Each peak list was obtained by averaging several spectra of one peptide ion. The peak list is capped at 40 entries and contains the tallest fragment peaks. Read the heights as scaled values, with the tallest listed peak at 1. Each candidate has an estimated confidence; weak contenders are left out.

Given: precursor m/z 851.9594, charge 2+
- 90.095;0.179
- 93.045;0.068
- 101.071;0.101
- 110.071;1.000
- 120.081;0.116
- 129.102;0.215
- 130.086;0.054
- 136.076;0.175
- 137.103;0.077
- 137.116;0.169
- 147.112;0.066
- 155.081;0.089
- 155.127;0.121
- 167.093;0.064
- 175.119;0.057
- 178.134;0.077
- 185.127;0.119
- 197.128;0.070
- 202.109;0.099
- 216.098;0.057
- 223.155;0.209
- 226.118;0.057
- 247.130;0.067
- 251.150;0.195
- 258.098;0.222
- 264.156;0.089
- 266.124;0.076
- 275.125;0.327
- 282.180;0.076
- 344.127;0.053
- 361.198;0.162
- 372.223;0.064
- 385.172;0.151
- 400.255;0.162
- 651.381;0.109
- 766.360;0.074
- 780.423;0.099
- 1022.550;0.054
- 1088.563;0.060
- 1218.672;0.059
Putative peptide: HHQTYVTNLNNLIK(+8), 0.60
Peak assignments: 101.071 [immonium Q] | 110.071 [immonium H] | 136.076 [immonium Y] | 137.116 [y1-H2O+] | 155.127 [y1+] | 247.130 [a2+] | 275.125 [b2+] | 385.172 [b3-H2O+] | 766.360 [b6+]

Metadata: The sample under study is from Escherichia coli. The data were collected using HCD fragmentation.